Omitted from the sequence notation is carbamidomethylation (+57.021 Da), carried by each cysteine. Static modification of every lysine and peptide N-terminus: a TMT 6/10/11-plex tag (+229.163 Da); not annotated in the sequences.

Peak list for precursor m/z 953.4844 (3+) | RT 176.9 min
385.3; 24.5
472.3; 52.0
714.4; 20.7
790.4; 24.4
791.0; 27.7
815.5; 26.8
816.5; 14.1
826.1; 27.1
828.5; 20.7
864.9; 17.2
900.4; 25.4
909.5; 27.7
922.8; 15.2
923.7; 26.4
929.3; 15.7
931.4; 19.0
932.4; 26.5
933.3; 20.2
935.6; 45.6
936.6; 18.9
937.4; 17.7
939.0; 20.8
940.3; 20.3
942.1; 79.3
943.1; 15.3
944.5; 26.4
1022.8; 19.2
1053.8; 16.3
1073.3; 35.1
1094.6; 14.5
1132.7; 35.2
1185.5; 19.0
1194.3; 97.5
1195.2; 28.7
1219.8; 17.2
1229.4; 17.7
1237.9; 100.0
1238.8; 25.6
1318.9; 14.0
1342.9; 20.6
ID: EYVVGELIWNFADFMTNQSPLR
Confidence: 90%
Mods: only the fixed ones
Formula: C129[13C]4H197N30[15N]O37S
Calculated mass: 2857.4312 Da
Precursor mass error: +0.1 ppm
Matched intensity: 45%
Bonds covered: 9 of 21
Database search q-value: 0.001
Source protein: Beta-glucuronidase (Gusb, P12265)
Taxon: Mus musculus
Annotated peaks:
y(3) +PLR: 385.3
y(4) +S: 472.3
y(6) +NQ: 714.4
y(7) +T: 815.5
b(8): 1132.7
b(9) +W: 1318.9
b(11)++ +NF: 790.4
b(12)++ +A: 826.1
b(15)++ +DFM: 1022.8
b(16)++ +T: 1073.3
b(18)++ +NQ: 1194.3
b(19)++ +S: 1237.9
b(21)++ +PL: 1342.9
y(7) 13C: 816.5

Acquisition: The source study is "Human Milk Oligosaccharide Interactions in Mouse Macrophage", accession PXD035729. The sample was taken from Mus musculus. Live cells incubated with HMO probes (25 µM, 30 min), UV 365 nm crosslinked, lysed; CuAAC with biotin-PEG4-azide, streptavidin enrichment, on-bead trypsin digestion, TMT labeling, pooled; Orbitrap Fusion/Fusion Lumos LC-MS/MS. The sample: strain: RAW 264.7; material: macrophage cells; extract: streptavidin enrichment of probe-crosslinked proteins. The proteins had been digested by trypsin. Fragmentation was done with CID. Fragment m/z values are accurate only to about 0.5.